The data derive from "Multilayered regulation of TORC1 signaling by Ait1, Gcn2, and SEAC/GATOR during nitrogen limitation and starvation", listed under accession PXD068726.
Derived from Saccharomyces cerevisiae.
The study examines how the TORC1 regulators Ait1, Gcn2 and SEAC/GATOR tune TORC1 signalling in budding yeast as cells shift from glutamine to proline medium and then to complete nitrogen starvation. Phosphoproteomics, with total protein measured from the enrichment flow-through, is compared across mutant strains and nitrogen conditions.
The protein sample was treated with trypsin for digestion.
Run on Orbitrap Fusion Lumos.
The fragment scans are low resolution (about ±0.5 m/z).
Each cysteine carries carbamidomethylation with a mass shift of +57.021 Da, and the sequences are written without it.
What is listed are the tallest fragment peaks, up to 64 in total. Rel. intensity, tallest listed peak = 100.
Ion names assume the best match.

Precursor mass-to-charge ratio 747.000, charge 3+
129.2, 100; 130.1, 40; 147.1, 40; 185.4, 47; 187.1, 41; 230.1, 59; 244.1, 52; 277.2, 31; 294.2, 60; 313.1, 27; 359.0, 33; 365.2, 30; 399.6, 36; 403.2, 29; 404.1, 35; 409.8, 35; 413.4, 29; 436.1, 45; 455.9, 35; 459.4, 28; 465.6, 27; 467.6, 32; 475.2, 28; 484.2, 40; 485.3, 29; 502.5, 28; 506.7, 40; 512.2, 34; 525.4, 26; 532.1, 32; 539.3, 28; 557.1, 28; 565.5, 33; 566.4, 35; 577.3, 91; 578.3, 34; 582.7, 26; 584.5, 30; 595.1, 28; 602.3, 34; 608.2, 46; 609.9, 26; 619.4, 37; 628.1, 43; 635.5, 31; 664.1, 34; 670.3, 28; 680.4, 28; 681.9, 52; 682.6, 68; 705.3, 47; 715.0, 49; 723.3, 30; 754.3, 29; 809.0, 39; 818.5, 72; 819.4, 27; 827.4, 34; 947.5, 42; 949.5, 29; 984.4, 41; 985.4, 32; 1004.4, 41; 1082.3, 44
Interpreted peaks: {"147.1": "y(1)", "230.1": "b(2)", "244.1": "y(2)", "313.1": "y(3)-H3PO4", "403.2": "b(7)²⁺", "475.2": "b(9)²⁺", "619.4": "b(5)", "949.5": "b(9)", "1004.4": "y(8)"}
Best hit: TKFEIGESGGNDPYM(+15.99)VSS(+79.97)PK, likely; else TKFEIGESGGNDPYM(+15.99)VS(+79.97)SPK, unlikely; else TKFEIGESGGNDPY(+79.97)M(+15.99)VSSPK, unlikely
Too few site-determining ions to place the modification firmly.
Species: Saccharomyces cerevisiae
Neutral mass: 2237.978 Da